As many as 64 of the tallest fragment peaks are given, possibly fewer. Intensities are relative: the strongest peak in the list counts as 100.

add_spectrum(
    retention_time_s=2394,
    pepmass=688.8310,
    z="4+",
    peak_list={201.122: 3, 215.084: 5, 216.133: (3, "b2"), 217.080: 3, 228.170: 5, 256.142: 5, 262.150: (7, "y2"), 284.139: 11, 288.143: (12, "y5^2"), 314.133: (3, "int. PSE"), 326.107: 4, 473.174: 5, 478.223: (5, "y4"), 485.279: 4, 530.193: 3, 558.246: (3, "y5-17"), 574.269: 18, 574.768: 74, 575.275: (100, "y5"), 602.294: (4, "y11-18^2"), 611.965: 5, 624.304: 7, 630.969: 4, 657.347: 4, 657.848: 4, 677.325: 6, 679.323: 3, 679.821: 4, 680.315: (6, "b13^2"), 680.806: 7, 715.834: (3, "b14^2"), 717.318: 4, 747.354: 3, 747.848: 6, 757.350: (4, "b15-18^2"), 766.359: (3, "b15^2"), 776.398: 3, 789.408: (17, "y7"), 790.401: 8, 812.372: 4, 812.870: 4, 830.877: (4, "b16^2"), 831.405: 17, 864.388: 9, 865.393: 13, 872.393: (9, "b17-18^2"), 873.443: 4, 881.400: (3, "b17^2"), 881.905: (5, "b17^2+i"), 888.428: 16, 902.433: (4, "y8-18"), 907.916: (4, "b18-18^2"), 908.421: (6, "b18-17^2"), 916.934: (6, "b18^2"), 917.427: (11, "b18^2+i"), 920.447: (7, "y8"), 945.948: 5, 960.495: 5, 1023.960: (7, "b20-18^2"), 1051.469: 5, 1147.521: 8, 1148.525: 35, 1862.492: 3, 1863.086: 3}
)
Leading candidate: SKIKDDGPSQSESATETAMTLPSESR
Est. probability: 90%
Modified residues: none
Precursor error: +2.9 ppm
Matched intensity: 41%
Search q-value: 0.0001
Taxon: Homo sapiens
Observed mass: 2751.295 Da
Stretches of unproven order: S1-K2, I3-S13, T20-L21, S23-E24, S25-R26

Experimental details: Organism: Homo sapiens. Recorded for this sample: strain: HEK293; material: cell lysate; extract: GFP-Trap affinity pull-down. Digested with trypsin. Spectra from Q Exactive HF-X, fragmentation method HCD.